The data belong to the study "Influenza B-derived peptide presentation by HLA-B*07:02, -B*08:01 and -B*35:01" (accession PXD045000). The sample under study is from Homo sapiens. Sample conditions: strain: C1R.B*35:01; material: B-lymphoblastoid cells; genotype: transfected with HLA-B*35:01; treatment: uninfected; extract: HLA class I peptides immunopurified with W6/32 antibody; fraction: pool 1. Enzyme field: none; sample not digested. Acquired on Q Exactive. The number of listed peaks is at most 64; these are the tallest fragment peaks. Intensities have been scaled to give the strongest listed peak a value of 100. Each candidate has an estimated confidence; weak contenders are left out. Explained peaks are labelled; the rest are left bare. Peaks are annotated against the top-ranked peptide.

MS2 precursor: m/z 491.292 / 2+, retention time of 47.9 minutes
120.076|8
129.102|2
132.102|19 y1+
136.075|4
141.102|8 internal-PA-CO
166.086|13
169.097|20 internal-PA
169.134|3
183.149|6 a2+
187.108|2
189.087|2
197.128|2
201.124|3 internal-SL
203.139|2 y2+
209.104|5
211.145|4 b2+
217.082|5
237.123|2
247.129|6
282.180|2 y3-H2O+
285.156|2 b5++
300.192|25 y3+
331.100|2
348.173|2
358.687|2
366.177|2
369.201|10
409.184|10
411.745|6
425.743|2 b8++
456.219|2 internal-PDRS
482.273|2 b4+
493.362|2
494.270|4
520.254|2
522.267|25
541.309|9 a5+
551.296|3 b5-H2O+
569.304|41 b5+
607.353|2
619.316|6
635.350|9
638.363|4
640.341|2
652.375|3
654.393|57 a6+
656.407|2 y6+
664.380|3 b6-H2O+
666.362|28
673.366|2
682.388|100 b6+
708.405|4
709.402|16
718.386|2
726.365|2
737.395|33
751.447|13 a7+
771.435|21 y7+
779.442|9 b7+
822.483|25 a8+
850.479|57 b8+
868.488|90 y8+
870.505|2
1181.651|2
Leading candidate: LPDRSLPAL (prob. 99%)
Mods: none; Molecular formula: C44H76N12O13; Monoisotopic mass: 980.5655 Da; Share of listed intensity explained: 69%; Protein's organism: Homo sapiens